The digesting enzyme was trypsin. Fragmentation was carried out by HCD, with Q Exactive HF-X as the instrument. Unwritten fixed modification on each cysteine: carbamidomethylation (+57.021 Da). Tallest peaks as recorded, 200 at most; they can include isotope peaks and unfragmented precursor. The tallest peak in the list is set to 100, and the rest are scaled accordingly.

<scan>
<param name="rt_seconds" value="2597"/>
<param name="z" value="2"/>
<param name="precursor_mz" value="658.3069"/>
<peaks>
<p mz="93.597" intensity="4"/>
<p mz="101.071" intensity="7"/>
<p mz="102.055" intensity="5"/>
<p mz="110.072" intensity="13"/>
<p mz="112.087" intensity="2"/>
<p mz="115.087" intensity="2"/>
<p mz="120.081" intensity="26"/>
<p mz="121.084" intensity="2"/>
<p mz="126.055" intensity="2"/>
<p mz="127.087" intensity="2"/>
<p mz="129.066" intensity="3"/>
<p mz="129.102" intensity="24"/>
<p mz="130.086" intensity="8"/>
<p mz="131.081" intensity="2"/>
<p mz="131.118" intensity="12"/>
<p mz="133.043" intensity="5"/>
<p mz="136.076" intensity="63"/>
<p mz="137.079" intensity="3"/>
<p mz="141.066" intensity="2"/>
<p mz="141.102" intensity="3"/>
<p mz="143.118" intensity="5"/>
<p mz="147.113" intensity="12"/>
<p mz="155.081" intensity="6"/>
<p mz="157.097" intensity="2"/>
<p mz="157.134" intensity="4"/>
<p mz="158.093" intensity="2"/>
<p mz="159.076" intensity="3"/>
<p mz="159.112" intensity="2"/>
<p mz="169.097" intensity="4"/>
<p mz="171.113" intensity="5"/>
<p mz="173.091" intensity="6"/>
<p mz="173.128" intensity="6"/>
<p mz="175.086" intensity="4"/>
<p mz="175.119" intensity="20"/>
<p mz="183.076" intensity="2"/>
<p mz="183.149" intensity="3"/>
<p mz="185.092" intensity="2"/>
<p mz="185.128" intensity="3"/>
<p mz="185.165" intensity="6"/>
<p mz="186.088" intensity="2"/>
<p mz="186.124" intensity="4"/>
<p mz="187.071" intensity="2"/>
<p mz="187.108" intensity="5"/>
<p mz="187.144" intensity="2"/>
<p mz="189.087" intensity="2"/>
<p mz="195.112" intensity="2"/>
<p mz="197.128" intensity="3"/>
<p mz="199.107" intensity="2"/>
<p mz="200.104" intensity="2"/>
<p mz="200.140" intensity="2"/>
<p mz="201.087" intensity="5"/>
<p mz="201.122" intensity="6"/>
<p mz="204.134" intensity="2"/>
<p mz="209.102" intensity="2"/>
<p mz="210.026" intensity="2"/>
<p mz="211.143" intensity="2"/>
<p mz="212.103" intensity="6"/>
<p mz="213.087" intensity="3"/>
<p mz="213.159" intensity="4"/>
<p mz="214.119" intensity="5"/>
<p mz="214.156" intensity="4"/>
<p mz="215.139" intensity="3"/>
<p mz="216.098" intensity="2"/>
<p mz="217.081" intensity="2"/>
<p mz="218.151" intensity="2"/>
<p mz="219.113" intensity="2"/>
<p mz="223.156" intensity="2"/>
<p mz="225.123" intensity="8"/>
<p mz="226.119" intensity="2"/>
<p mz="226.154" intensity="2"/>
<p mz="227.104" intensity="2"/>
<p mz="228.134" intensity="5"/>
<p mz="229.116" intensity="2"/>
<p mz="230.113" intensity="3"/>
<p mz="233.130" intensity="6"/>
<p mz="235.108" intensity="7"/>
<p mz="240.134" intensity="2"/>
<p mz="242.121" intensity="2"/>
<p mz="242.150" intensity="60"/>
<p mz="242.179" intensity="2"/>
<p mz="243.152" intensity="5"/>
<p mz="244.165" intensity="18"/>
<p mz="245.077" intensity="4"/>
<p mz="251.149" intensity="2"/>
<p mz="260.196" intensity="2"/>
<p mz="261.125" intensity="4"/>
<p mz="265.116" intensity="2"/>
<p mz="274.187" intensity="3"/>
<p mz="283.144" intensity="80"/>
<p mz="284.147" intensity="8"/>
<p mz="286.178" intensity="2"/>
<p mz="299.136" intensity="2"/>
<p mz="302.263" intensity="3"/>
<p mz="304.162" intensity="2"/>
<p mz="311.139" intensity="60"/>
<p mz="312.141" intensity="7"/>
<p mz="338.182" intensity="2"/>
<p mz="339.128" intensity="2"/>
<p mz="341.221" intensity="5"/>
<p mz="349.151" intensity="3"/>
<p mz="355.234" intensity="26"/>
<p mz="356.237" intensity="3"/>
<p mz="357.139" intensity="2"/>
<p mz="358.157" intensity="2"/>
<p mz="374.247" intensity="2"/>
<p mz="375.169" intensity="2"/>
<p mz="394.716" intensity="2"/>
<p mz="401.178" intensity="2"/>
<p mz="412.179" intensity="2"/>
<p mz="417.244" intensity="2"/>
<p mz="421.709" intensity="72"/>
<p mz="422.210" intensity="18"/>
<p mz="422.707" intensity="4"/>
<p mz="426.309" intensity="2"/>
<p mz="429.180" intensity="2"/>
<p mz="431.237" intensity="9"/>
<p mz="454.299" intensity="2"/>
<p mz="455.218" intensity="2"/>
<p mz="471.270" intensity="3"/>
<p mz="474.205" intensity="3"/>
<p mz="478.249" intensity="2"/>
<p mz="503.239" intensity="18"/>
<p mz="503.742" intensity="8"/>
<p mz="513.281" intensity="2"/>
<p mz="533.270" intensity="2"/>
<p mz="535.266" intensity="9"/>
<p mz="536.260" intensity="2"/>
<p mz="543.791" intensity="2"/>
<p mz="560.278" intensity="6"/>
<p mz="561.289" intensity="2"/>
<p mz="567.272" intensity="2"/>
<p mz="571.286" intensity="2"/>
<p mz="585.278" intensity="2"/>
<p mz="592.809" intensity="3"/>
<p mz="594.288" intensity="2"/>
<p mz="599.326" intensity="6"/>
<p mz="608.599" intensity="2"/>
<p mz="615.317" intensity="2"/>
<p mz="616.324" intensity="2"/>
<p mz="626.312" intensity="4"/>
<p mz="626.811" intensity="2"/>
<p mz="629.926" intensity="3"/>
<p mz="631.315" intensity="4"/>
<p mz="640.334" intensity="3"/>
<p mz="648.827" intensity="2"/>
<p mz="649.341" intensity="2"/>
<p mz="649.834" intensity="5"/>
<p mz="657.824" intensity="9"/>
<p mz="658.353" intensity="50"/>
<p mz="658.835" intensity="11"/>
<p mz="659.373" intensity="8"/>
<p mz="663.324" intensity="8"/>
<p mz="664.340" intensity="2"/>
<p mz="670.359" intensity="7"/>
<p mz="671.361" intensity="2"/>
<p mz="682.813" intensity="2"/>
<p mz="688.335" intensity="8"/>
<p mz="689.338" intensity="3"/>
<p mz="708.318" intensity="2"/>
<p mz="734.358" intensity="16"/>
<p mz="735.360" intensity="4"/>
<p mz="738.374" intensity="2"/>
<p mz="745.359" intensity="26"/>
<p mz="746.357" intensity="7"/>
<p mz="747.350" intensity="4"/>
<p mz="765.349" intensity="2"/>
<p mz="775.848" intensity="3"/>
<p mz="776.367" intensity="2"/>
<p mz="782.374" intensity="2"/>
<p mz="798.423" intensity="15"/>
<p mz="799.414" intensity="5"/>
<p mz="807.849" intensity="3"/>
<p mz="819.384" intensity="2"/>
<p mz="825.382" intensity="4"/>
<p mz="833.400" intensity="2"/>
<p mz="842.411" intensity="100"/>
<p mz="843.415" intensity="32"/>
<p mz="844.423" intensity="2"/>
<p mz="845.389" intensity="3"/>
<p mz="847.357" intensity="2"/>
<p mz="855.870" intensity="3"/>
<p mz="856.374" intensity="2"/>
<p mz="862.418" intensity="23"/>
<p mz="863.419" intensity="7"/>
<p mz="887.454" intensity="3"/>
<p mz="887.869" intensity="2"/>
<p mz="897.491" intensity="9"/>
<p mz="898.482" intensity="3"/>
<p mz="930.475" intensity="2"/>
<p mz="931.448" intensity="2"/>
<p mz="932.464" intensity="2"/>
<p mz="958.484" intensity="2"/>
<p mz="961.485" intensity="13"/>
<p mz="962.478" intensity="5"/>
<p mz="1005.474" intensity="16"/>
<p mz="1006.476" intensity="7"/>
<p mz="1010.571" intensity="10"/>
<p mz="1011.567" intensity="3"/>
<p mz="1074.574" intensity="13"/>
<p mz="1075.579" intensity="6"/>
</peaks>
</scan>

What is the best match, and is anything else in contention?
- FYYPGGAEGAQR [0.99]

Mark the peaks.
175.119,y1
431.237,y4
560.278,y5
631.315,y6
688.335,y7
745.359,y8
842.411,y9
421.709,y9++
1005.474,y10
503.239,y10++
311.139,b2
474.205,b3
158.093,y1-NH3
825.382,y9-NH3
283.144,a2
127.087,internal-PG-CO
129.066,internal-GA
155.081,internal-PG
159.076,internal-EG-CO
173.091,internal-AE-CO
183.076,internal-AE-H2O
186.088,internal-GGA
187.071,internal-EG
200.104,internal-AQ
201.087,internal-AE
212.103,internal-PGG
233.130,internal-YP-CO
261.125,internal-YP
375.169,internal-YPGG
412.179,internal-PGGAE
101.071,Q immonium
102.055,E immonium
112.087,R-NH3 immonium
120.081,F immonium
136.076,Y immonium
121.084,F immonium isotope
137.079,Y immonium isotope
284.147,a2 isotope
312.141,b2 isotope
422.210,y9++ isotope
503.742,y10++ isotope
689.338,y7 isotope
746.357,y8 isotope
843.415,y9 isotope
844.423,y9 2nd isotope
1006.476,y10 isotope
Likely also present: LQLVQAQGGM[Oxidation]VR (2+), giving b2 242.150, y2 274.187, b3 355.234, b4 454.299, y5 535.266, y6 663.324, y7 734.358, y8 862.418, y9 961.485, y10 1074.574